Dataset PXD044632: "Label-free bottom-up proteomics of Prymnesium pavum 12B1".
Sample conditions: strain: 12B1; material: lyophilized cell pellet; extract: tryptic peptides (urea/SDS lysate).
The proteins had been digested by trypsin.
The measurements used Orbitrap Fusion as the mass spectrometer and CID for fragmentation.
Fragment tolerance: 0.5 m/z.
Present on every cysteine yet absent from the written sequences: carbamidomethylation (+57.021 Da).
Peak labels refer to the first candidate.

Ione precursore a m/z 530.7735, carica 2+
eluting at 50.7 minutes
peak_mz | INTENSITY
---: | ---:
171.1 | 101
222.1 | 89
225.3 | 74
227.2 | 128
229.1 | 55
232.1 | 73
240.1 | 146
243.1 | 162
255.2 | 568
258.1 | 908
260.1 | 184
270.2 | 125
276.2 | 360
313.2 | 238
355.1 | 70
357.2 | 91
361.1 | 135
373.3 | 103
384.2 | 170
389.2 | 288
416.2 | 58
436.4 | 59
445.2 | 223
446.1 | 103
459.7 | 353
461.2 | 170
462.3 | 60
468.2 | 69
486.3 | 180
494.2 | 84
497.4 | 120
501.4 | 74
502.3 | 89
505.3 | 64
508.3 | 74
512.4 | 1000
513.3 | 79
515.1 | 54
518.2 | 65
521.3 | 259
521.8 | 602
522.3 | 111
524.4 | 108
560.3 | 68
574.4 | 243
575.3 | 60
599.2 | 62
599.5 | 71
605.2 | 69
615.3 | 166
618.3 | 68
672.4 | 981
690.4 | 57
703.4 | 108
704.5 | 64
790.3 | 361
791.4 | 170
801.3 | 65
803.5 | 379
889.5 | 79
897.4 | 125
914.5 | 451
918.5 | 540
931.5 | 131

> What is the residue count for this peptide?
10 amino acid residues.

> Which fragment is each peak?
  260.1 y(2) +LK
  373.3 y(3) +L
  501.4 y(4) +Q
  615.3 y(5) +N
  672.4 y(6) +G
  803.5 y(7) +M
  918.5 y(8) +D
  459.7 y(8)²⁺
  258.1 b(3) +AAD
  389.2 b(4) +M
  560.3 b(6) +GN
  801.3 b(8) +QL
  914.5 b(9) +L
  243.1 y(2)-NH3
  240.1 b(3)-H2O
  897.4 b(9)-NH3
  361.1 a(4)
  521.8 precursor-H2O²⁺

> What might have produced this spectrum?
AADMGNQLLK, probability 0.99

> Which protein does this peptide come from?
Uncharacterized protein (AB1Y20_016408, A0AB34IF34), residues 342 to 351.

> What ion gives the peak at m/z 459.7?
The peak at m/z 459.7 comes from y(8)²⁺, that is, the last 8 residues (DMGNQLLK), charge 2+.